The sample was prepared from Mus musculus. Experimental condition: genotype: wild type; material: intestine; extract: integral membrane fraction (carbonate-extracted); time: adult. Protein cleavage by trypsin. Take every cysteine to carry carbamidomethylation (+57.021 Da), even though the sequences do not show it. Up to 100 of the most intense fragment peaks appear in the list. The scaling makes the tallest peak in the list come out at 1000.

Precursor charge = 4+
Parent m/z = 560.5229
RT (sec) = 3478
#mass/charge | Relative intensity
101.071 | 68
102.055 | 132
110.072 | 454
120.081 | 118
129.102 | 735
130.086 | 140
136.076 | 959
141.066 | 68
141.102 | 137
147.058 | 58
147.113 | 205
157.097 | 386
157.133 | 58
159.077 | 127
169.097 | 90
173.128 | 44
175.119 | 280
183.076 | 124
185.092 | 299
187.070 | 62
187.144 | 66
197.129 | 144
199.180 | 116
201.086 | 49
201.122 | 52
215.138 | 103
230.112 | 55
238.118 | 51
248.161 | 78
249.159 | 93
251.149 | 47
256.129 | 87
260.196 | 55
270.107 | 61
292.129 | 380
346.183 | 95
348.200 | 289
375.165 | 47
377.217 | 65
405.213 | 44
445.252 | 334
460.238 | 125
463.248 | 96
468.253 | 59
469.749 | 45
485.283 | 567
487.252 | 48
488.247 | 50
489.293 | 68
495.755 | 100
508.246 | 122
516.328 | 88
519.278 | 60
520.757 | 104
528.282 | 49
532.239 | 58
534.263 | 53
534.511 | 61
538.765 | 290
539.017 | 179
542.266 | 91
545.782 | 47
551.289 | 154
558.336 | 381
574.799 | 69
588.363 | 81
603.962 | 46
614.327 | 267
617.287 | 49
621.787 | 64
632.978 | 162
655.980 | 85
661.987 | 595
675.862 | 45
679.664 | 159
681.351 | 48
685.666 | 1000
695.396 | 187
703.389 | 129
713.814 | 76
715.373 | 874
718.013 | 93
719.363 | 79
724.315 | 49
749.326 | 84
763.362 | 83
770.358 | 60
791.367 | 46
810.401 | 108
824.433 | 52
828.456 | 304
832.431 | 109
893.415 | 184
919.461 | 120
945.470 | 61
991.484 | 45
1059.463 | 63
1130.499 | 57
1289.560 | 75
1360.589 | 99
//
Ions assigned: y1+ at 175.12, y3+ at 346.18, y4+ at 445.25, y5+ at 558.34, y6+ at 695.40, y6++ at 348.20, y7+ at 824.43, y8++ at 463.25, y9++ at 520.76, y11++ at 621.79, y14++ at 763.36, y16+++ at 603.96, y17+++ at 632.98, y18+++ at 661.99, y19+++ at 685.67, y20+++ at 718.01, y20++++ at 538.77, b2+ at 185.09, b3+ at 256.13, b3-H2O+ at 238.12, b11-NH3++ at 534.26, a2+ at 157.10, imm Q at 101.07, imm E at 102.06, imm H at 110.07, y20++++ 13C at 539.02
Best hit: SPASSQRPSVSDDTEHLVNGR
Certainty: 99%
Other candidates: n/a
Mods: none
Formula: C90H147N31O36
Theoretical neutral mass: 2238.0625 Da
Precursor error: -0.0 ppm
Backbone bonds with an ion: 15 of 20
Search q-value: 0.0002